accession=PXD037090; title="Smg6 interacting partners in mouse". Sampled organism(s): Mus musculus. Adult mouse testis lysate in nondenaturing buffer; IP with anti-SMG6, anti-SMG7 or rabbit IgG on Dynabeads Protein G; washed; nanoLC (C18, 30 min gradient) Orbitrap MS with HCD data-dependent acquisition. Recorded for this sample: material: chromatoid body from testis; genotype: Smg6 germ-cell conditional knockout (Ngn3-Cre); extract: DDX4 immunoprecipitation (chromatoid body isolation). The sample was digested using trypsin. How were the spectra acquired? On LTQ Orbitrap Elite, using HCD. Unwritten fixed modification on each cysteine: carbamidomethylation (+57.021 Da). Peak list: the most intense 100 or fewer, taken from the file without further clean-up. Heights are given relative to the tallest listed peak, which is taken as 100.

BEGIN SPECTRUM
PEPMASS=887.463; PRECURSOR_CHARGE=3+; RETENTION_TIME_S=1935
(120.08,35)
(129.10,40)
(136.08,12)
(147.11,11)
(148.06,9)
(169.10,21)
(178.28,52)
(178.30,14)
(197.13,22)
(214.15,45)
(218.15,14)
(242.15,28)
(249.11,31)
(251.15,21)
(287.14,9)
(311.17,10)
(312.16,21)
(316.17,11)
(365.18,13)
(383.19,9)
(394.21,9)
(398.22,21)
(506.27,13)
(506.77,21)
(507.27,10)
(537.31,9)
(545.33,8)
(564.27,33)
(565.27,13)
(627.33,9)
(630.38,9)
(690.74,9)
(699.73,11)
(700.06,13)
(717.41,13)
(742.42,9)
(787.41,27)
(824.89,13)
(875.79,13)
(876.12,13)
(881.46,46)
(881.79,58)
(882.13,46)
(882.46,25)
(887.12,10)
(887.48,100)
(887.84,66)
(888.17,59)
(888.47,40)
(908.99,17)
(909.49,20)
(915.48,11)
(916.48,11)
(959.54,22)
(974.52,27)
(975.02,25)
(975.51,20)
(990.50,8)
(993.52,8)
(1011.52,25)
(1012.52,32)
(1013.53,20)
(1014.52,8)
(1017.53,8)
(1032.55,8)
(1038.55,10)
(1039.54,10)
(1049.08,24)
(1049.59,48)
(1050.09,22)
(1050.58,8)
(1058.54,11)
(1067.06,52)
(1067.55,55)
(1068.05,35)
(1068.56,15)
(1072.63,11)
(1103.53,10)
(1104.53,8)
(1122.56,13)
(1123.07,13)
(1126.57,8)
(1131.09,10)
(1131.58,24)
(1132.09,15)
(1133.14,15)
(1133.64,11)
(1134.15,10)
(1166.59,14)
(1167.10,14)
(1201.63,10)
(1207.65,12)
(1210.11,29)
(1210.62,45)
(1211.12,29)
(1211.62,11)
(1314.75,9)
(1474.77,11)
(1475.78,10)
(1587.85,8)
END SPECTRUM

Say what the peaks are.
147.11 y1; 218.15 y2; 630.38 y6; 717.41 y7; 959.54 y9; 1072.63 y10; 1314.75 y12; 1474.77 y13; 1587.85 y14; 908.99 y16 2+; 974.52 y17 2+; 1038.55 y18 2+; 1067.06 y19 2+; 1131.09 y20 2+; 1166.59 y21 2+; 1210.11 y22 2+; 242.15 b2; 129.10 y1-H2O; 1058.54 y19-NH3 2+; 1122.56 y20-NH3 2+; 1201.63 y22-NH3 2+; 311.17 b3-H2O; 312.16 b3-NH3; 383.19 b4-NH3; 214.15 a2; 881.46 precursor-H2O 3+; 287.14 internal-SAQ; 881.79 precursor-H2O 3+ isotope; 882.13 precursor-H2O 3+ 2nd isotope; 882.46 precursor-H2O 3+ 3rd isotope; 909.49 y16 2+ isotope; 975.02 y17 2+ isotope; 975.51 y17 2+ 2nd isotope; 1067.55 y19 2+ isotope; 1068.05 y19 2+ 2nd isotope; 1068.56 y19 2+ 3rd isotope; 1123.07 y20-NH3 2+ isotope; 1131.58 y20 2+ isotope; 1132.09 y20 2+ 2nd isotope; 1167.10 y21 2+ isotope; 1210.62 y22 2+ isotope; 1211.12 y22 2+ 2nd isotope; 1211.62 y22 2+ 3rd isotope; 1475.78 y13 isotope

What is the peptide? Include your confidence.
QLSAQGQMTQLCELINKSGELLAK (prob. 99%)

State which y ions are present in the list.
y1, y2, y6, y7, y9, y10, y12, y13, y14, y16, y17, y18, y19, y20, y21 and y22.